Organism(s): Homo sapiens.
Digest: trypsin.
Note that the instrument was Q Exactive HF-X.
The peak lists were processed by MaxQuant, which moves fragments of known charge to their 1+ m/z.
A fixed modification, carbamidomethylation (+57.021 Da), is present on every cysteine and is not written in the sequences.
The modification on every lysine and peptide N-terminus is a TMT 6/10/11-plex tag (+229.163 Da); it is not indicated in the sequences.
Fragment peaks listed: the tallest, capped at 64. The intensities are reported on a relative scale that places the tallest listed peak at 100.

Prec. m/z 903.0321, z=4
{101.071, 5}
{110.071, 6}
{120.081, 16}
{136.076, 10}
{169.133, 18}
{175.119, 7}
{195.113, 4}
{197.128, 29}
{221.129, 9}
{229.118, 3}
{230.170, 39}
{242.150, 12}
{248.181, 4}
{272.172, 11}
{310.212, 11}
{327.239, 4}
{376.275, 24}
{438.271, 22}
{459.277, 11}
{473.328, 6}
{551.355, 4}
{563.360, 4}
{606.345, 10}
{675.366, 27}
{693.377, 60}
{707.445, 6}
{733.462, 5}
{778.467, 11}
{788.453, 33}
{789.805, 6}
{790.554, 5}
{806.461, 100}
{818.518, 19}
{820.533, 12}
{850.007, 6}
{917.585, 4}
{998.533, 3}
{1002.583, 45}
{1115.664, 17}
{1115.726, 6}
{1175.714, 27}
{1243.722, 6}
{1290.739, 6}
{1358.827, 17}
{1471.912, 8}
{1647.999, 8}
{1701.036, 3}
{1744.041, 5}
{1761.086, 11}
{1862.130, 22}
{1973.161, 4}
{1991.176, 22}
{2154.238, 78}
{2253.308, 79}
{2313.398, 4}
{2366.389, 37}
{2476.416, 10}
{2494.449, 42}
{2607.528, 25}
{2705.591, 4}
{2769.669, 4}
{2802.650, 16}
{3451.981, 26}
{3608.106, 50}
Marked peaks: y1 (376.275); y3 (790.554); y6 (1175.714); y7 (1290.739); y8 (1647.999); y9 (1761.086); y10 (1862.130); y11 (1991.176); y12 (2154.238); y13 (2253.308); y14 (2366.389); y15 (2494.449); y16 (2607.528); b3 (459.277); b4 (606.345); b5 (693.377); b6 (806.461); b8 (1002.583); b9 (1115.664); b10 (1243.722); y11-H2O (1973.161); y15-H2O (2476.416); b5-H2O (675.366); b6-H2O (788.453); a6 (778.467); PV-CO internal (169.133); PV internal (197.128); IQ internal (242.150); IPV internal (310.212); PVIQ internal (438.271); PVIQI internal (551.355); Q immonium (101.071); F immonium (120.081); Y immonium (136.076); intact tag (230.170)
Matches: {"TGAFSIPVIQIVYETLKDQQEGKK": "99%"}
Modified residues: only the fixed ones; Precursor mass error: -0.2 ppm; Cleavages seen: 17 of 23; Species: Homo sapiens; Precursor neutral mass: 3608.099 Da; Residues the ladder does not order: T1-A3, P7-V8, Q19-E21, G22-K23